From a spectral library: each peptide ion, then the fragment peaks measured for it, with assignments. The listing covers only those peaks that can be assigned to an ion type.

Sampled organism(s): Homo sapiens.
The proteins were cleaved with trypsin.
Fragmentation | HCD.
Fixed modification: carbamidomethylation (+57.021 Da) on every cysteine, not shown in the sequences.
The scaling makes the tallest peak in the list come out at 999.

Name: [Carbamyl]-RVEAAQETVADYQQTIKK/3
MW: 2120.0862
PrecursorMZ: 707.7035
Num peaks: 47
129.102 398 y1-18
130.086 101 y1-17
136.076 312 immonium Y
147.113 232 y1
173.129 130 int(TV-28)
200.114 88 b1
201.124 71 int(TV)
215.139 86 int(TI)
257.125 53 int(QQ)
258.109 147 int(QE)
275.208 238 y2
286.140 57 int(VAD)
292.129 138 int(YQ)
388.291 83 y3
428.229 98 b3
478.194 52 int(ADYQ)
489.340 152 y4
499.262 390 b4
542.303 63 a5
553.279 67 b5-17
570.300 793 b5
600.375 75 y5-17
617.400 149 y5
681.334 83 b6-17
698.359 753 b6
728.434 97 y6-17
745.458 148 y6
810.374 138 b7-17
827.401 546 b7
900.457 55 a8
901.453 57 a8 isotope
908.521 286 y7
910.436 459 b8-18
928.449 487 b8
999.516 61 a9
1005.538 51 y8-18
1006.530 69 y8-17
1010.497 58 b9-17
1023.550 580 y8
1027.521 187 b9
1076.574 57 y9-18
1077.575 71 y9-18 isotope
1094.585 999 y9
1098.558 75 b10
1193.654 285 y10
1213.589 184 b11
1294.706 155 y11
Posterior probability: 99%

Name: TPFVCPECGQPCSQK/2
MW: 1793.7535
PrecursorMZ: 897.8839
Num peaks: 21
120.081 999 immonium F
129.102 372 y1-18
133.043 158 immonium C(cam)
147.113 312 y1
171.112 461 a2
199.108 500 b2
217.133 111 int(PF-28)
245.127 315 int(PF)
258.089 127 int(CP)
258.142 119 y2-17
328.163 104 b3-18
344.197 286 y3-18
346.176 948 b3
362.203 120 y3
417.250 146 a4
427.228 96 b4-18
445.243 280 b4
605.274 106 b5
619.289 988 y5
1190.503 712 y10
1350.520 273 y11
Posterior probability: 99%